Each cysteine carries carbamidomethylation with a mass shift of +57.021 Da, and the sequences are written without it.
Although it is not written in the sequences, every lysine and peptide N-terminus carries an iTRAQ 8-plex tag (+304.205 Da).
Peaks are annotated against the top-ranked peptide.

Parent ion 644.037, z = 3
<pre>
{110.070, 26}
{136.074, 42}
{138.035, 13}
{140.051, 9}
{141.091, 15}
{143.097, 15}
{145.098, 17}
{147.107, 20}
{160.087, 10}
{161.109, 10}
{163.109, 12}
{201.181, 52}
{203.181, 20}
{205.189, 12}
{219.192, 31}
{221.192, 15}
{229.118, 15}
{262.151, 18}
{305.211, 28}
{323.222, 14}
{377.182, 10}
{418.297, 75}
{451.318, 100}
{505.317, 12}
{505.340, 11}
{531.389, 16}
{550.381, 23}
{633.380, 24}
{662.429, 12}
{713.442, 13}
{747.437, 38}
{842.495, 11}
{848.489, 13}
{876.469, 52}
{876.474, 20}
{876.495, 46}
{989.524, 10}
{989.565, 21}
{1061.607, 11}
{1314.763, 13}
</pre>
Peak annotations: 136.074 -> Imm-Y; 305.211 -> intact tag; 418.297 -> b1; 451.318 -> y1; 550.381 -> y2; 633.380 -> b3; 713.442 -> y3; 747.437 -> b4; 842.495 -> y4; 876.474 -> b5; 989.565 -> b6
Match: LSQNEIVEYVK
Probability correct: 0.99
Lower-ranked matches: nothing close
Chemical formula: C73[13C]14H144N20[15N]2O26
Calculated mass: 1929.1033 Da
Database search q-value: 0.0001
Protein: Malic enzyme (DS421_19g644890, A0A6B9V685)
Residues: 596-606
Taxon: Arachis hypogaea
Observed mass: 1929.089 Da
Residues whose order the peaks leave open: S2-Q3

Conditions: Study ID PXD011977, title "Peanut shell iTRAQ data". Organism of origin: Arachis hypogaea. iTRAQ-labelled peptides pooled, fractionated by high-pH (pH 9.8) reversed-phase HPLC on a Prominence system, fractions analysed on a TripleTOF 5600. Recorded for this sample: run type: fraction series; material: shell; extract: high-pH reversed-phase peptide fraction; itraq channels: mixed treatment conditions. The sample was digested using trypsin. The instrument used was TripleTOF 5600.